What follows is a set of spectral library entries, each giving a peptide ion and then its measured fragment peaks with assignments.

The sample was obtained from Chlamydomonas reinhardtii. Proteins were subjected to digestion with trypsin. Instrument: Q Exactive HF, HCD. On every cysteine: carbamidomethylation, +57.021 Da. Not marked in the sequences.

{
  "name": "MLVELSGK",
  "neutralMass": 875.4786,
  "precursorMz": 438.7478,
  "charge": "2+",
  "ions": [[104.053, 401, "immonium M"], [120.081, 392], [129.102, 144, "y1-H2O"], [143.118, 103], [147.113, 107, "y1"], [172.115, 382], [175.119, 260], [183.113, 143, "internal-LS-H2O"], [185.165, 102, "internal-LV-CO"], [199.181, 47], [201.124, 233, "internal-LS"], [204.134, 139, "y2"], [207.113, 43], [213.160, 63, "internal-LV"], [215.139, 54, "internal-EL-CO"], [217.137, 1000, "a2"], [229.118, 276, "internal-VE"], [233.165, 187], [243.134, 45, "internal-EL"], [245.131, 202, "b2"], [262.151, 134], [287.134, 49], [291.166, 344, "y3"], [304.161, 71], [342.202, 104, "internal-LVE"], [377.178, 53], [404.251, 221, "y4"], [417.248, 136], [515.282, 67, "y5-H2O"], [533.293, 169, "y5"], [539.353, 57], [557.365, 75], [564.314, 71], [591.307, 54], [619.341, 244], [632.361, 405, "y6"], [651.346, 443], [745.442, 134, "y7"], [748.360, 93], [766.375, 289]]
}
Match probability: 99%